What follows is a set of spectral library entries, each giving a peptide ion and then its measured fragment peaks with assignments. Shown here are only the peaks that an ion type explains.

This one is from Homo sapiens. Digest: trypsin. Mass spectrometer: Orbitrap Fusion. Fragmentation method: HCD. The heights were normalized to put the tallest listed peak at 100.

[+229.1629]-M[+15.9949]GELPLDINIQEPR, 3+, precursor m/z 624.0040
175.119	33	y1
230.170	98	cleaved tag
255.145	25	y2-NH3
272.171	60	y2
326.170	48	int. PLD
499.269	38	b3-CH4SO
529.270	25	y4
563.268	59	b3
612.354	28	b4-CH4SO
642.355	23	y5
648.358	15	a4
676.352	100	b4
756.398	43	y6
869.487	22	y7
937.518	24	b7-CH4SO
984.508	30	y8
1001.516	27	b7
Match confidence: very strong

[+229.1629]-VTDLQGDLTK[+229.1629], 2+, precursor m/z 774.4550
230.170	100	cleaved tag
301.243	21	a1
329.238	24	b1
376.275	37	y1
430.285	6	b2
477.322	13	y2
545.311	52	b3
590.406	25	y3
705.433	10	y4
758.461	4	a5
762.455	15	y5
765.455	5	precursor-H2O++
786.454	13	b5
890.509	10	y6
958.504	25	b7
1003.595	15	y7
1071.589	5	b8
1118.623	5	y8
1219.668	14	y9
Match confidence: very strong